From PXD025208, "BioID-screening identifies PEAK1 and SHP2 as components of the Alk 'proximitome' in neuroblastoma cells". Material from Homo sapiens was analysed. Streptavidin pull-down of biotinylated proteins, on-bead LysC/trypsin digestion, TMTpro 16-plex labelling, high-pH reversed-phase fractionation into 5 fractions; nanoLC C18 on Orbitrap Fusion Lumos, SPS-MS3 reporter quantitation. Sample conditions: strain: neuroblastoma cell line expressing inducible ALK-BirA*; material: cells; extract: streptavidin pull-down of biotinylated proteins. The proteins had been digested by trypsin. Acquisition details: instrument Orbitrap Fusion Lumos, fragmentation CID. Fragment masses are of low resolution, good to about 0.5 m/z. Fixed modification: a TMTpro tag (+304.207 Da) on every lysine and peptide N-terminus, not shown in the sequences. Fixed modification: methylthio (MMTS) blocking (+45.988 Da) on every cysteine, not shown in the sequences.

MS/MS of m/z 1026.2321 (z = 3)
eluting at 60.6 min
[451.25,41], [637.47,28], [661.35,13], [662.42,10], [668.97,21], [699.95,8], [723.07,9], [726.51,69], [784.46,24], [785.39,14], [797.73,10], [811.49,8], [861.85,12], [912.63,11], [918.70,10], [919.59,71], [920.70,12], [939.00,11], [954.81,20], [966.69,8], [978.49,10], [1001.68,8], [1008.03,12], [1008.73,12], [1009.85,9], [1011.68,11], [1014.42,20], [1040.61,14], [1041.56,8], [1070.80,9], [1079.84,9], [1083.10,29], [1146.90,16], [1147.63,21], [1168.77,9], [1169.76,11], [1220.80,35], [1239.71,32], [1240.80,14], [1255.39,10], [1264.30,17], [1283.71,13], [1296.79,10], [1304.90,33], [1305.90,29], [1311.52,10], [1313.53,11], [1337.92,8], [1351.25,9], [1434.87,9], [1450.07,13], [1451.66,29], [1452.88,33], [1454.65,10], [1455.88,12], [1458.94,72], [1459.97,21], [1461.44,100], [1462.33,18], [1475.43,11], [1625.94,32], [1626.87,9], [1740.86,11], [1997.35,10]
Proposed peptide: NIEAGKDDGLTDAQQQFSVK
Confidence in the match: very strong, 99%
Next best: none
Elemental formula: C115[13C]21H221N29[15N]6O44
Theoretical neutral mass: 3075.6658 Da
Intensity explained: 53%
Bonds covered: 11 of 19
From protein: Histone-lysine N-methyltransferase ASH1L (ASH1L, Q9NR48)
Location: 57-76
Taxon: Homo sapiens
Precursor neutral mass: 3075.674 Da
Stretches of unproven order: N1-E3, A4-D7, G9-L10, T11-D12, S18-V19
Fragment assignments: {"y1+": 451.25, "y3+": 637.47, "b3+": 661.35, "b7++": 668.97, "b8++": 726.51, "y4+": 784.46, "y4+ isotope": 785.39, "b10++": 811.49, "b11++ or y13-H2O++": 861.85, "y5+": 912.63, "b12++": 919.59, "b13++": 954.81, "y6+": 1040.61, "y6+ isotope": 1041.56, "b15++": 1083.10, "b16++": 1146.90, "y7+": 1168.77, "b17++": 1220.80, "y8+": 1239.71, "y8+ isotope": 1240.80, "b18-H2O++": 1255.39, "b18++ or y18-H2O++": 1264.30, "b19-H2O++": 1304.90, "b19++": 1313.53, "b8+": 1451.66, "y10+": 1455.88, "y12+": 1625.94, "y12+ isotope": 1626.87, "y13+": 1740.86}